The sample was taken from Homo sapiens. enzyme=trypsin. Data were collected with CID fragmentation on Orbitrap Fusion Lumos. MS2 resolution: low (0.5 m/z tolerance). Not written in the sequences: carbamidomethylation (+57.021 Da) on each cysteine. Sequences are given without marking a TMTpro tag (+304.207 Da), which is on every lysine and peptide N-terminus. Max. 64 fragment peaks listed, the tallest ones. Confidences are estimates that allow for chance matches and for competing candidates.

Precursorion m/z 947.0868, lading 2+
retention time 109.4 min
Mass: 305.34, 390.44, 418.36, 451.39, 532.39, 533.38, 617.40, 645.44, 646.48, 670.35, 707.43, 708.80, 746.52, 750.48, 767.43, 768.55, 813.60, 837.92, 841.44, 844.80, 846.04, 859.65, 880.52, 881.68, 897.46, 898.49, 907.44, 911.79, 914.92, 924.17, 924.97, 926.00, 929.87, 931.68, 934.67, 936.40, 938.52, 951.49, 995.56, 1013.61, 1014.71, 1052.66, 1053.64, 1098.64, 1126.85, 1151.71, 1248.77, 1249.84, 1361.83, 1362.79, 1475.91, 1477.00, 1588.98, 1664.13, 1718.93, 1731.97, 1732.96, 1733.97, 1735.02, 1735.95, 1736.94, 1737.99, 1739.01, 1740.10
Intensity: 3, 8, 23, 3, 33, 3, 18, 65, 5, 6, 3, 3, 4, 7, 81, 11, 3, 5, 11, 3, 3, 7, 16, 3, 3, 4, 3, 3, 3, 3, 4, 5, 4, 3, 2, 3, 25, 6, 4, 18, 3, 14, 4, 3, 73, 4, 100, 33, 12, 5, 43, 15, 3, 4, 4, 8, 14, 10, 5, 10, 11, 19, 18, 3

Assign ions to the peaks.
390.44 is a1, 418.36 is b1, 532.39 is b2, 533.38 is b2 iso1, 617.40 is a3, 645.44 is b3, 646.48 is b3 iso1, 670.35 is y5, 750.48 is y6-NH3, 767.43 is y6, 768.55 is y6 iso1, 813.60 is a5, 841.44 is b5, 880.52 is y7, 881.68 is y7 iso1, 934.67 is y8-NH3, 951.49 is y8, 995.56 is b7-H2O, 1013.61 is b7, 1014.71 is b7 iso1, 1052.66 is y9, 1053.64 is y9 iso1, 1098.64 is a8, 1126.85 is b8, 1151.71 is y10, 1248.77 is y11, 1249.84 is y11 iso1, 1361.83 is y12, 1362.79 is y12 iso1, 1475.91 is y13, 1477.00 is y13 iso1, 1718.93 is b13

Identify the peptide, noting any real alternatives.
INLPVTALPPLWVR, probability 99%

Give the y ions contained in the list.
y5, y6, y7, y8, y9, y10, y11, y12 and y13.

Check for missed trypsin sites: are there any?
None present.